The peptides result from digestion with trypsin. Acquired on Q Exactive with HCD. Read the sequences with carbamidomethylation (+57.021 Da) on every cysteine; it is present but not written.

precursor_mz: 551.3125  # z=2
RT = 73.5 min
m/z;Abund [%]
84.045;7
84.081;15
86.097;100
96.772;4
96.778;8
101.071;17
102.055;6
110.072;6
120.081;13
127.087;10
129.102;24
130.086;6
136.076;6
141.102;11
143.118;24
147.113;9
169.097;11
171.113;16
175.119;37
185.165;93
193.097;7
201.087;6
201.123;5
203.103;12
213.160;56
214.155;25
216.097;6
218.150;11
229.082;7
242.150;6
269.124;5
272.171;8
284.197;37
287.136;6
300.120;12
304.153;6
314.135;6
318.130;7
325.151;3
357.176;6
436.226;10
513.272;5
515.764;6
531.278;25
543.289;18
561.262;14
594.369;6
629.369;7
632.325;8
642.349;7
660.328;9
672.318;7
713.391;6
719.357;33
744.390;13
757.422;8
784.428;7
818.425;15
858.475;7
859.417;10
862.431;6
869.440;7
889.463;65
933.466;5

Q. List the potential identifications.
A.
- IVAVSTPTN[Deamidated]AK: 95%

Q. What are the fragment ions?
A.
* 84.081 = imm. K-NH3
* 86.097 = imm. L/I
* 129.102 = y1-H2O
* 130.086 = y1-NH3
* 143.118 = internal VA-CO
* 147.113 = y1
* 171.113 = internal VA
* 185.165 = a2
* 201.123 = y2-NH3
* 213.160 = b2
* 218.150 = y2
* 284.197 = b3
* 314.135 = internal PTN[Deamidated]
* 436.226 = y9-H2O^2+
* 513.272 = y5-H2O
* 531.278 = y5
* 632.325 = y6
* 719.357 = y7
* 818.425 = y8
* 889.463 = y9

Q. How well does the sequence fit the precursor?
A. Since the calculated m/z is 551.3111, the error works out to +2.5 ppm.

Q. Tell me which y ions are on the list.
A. y1, y2, y5, y6, y7, y8 and y9.

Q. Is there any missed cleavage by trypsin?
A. Count: 0.